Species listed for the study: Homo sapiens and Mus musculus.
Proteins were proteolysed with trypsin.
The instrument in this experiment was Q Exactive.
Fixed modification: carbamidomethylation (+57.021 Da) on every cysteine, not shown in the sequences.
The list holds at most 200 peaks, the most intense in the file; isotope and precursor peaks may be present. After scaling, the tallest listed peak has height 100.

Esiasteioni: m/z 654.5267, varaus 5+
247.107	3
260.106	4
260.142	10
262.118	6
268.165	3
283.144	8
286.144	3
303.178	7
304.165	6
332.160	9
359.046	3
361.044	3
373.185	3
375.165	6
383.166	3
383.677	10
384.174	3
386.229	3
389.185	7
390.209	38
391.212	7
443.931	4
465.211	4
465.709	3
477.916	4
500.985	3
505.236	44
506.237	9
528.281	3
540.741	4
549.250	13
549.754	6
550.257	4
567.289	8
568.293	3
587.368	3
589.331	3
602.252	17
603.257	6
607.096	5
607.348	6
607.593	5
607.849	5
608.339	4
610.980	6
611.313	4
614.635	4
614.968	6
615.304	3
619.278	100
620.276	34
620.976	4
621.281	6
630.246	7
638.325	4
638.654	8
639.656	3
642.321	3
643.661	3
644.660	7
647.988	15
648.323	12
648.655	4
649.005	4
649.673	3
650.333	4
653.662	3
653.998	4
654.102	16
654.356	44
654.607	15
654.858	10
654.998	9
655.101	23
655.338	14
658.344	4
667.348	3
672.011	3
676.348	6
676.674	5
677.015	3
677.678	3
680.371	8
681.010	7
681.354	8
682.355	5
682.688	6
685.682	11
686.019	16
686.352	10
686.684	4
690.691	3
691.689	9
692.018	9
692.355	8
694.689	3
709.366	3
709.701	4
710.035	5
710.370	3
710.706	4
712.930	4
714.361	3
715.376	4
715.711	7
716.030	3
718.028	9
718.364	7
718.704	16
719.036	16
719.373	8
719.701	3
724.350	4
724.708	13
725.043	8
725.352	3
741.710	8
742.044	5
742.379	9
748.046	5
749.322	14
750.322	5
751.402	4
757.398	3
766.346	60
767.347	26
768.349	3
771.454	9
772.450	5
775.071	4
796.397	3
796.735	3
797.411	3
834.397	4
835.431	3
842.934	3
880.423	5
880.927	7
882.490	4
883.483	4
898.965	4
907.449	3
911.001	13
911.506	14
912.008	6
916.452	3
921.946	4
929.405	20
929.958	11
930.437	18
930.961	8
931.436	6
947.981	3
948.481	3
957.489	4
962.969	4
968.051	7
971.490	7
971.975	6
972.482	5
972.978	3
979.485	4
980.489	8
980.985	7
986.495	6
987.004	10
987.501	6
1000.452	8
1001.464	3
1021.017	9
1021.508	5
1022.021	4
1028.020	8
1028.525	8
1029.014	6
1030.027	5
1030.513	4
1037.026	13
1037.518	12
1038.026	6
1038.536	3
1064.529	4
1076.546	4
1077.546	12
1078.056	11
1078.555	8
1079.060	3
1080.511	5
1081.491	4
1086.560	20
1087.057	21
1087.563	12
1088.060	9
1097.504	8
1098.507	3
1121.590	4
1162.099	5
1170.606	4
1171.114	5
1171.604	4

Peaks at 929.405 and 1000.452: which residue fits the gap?
Observed 71.047, residue mass 71.037, matched to alanine (A).

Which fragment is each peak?
- 303.178: y2 +QR
- 390.209: y3 +S
- 505.236: y4 +D
- 619.278: y5 +N
- 766.346: y6 +F
- 383.677: y6 2+
- 929.405: y7 +Y
- 465.211: y7 2+
- 1000.452: y8 +A
- 1097.504: y9 +P
- 549.250: y9 2+
- 260.142: b2 +MK
- 389.185: b3 +E
- 1080.511: b9
- 880.423: b16 2+
- 929.958: b17 2+ +V
- 986.495: b18 2+ +I
- 1037.026: b19 2+ +T
- 691.689: b19 3+
- 1086.560: b20 2+ +V
- 724.708: b20 3+
- 1170.606: b22 2+ +PA
- 373.185: y3-NH3
- 602.252: y5-NH3
- 749.322: y6-NH3
- 375.165: y6-NH3 2+
- 540.741: y9-NH3 2+
- 1028.020: b19-H2O 2+
- 1077.546: b20-H2O 2+
- 1162.099: b22-NH3 2+
- 262.118: internal-FN
- 268.165: internal-VPA
- 332.160: internal-PAY
- 391.212: y3 iso1
- 465.709: y7 2+ iso1
- 506.237: y4 iso1
- 549.754: y9 2+ iso1
- 550.257: y9 2+ iso2
- 603.257: y5-NH3 iso1
- 620.276: y5 iso1
- 621.281: y5 iso2
- 692.018: b19 3+ iso1
- 692.355: b19 3+ iso2
- 725.043: b20 3+ iso1
- 750.322: y6-NH3 iso1
- 767.347: y6 iso1
- 768.349: y6 iso2
- 880.927: b16 2+ iso1
- 987.004: b18 2+ iso1
- 987.501: b18 2+ iso2
- 1001.464: y8 iso1
- 1028.525: b19-H2O 2+ iso1
- 1037.518: b19 2+ iso1
- 1038.026: b19 2+ iso2
- 1038.536: b19 2+ iso3
- 1078.056: b20-H2O 2+ iso1
- 1078.555: b20-H2O 2+ iso2
- 1079.060: b20-H2O 2+ iso3
- 1087.057: b20 2+ iso1
- 1087.563: b20 2+ iso2
- 1088.060: b20 2+ iso3
- 1098.507: y9 iso1
- 1171.114: b22 2+ iso1

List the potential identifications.
MKETAENYLGHTAKNAVITVPAYFNDSQR
Est. probability: 99%
Close rivals: nothing close

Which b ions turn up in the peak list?
b2, b3, b9, b16, b17, b18, b19, b20 and b22.

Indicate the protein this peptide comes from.
Stress-70 protein, mitochondrial (HSPA9, P38646, Homo sapiens), residues 174 to 202; it is shared, with other genes numbering 1.